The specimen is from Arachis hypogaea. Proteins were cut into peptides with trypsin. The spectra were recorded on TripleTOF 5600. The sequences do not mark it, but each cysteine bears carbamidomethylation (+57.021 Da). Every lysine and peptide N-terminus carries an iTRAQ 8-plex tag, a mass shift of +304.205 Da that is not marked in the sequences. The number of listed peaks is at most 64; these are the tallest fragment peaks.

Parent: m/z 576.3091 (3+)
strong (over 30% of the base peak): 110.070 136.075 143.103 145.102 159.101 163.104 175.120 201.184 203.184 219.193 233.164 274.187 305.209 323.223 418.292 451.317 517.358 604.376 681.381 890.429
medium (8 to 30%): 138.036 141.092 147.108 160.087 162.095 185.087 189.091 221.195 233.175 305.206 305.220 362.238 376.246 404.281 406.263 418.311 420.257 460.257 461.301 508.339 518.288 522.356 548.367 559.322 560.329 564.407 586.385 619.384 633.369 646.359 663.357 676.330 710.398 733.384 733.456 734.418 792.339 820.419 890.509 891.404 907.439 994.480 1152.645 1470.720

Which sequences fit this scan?
- LVSESSSSSAVDVR, high

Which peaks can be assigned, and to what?
274.187 is y2, 418.292 is b1, 517.358 is b2, 890.429 is y9-17, 175.120 is y1, 646.359 is y6, 820.419 is y8, 586.385 is b3-18, 733.384 is y7, 994.480 is y10, 907.439 is y9, 559.322 is y5

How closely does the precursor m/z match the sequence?
A theoretical m/z of 576.3090 puts the error at +0.2 ppm.

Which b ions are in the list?
b1 and b2.

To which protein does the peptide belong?
Cupin type-2 domain-containing protein (Ahy_A06g027487, A0A445CNY5), residues 59 to 72 (not unique: other genes encoding it, 1).

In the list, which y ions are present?
y1, y2, y5, y6, y7, y8, y9 and y10.